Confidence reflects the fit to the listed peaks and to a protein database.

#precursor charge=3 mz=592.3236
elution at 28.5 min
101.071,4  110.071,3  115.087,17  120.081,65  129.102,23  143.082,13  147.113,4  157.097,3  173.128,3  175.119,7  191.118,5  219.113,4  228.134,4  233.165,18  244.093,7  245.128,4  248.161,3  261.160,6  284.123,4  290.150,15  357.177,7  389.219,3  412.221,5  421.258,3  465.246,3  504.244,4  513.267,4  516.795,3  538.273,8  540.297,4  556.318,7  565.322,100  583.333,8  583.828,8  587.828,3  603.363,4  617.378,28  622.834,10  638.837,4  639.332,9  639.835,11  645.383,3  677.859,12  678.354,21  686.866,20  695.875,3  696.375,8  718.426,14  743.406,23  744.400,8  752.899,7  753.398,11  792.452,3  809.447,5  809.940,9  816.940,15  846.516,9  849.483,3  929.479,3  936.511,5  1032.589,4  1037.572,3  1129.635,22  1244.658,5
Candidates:
1) AAFLQDPGEKTPVFVR (very strong)
Precursor error: +4.3 ppm
Fragment ions: 101.071: imm. Q; 115.087: a2; 120.081: imm. F; 143.082: b2; 175.119: y1; 191.118: internal AF-CO; 219.113: internal AF; 233.165: internal FL-CO; 244.093: internal QD; 261.160: internal FL; 284.123: internal PGE; 290.150: b3; 357.177: internal LQD; 389.219: internal FLQ; 412.221: internal PGEK; 421.258: y3; 504.244: internal FLQD; 513.267: internal PGEKT; 516.795: y9^2; 556.318: y10-H2O^2; 565.322: y10^2; 617.378: y5; 622.834: y11^2; 677.859: b13^2; 678.354: y12-NH3^2; 686.866: y12^2; 718.426: y6; 743.406: y13^2; 816.940: y14^2; 846.516: y7; 1032.589: y9; 1129.635: y10; 1244.658: y11

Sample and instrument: The sample derives from Akkermansia muciniphila ATCC BAA-835. Sample conditions: strain: MucT (ATCC BAA-835); material: cells; medium: basal medium; treatment: vehicle control; time: 21 h. Digestion enzyme: trypsin. Instrument and fragmentation method: Orbitrap Exploris 480, HCD.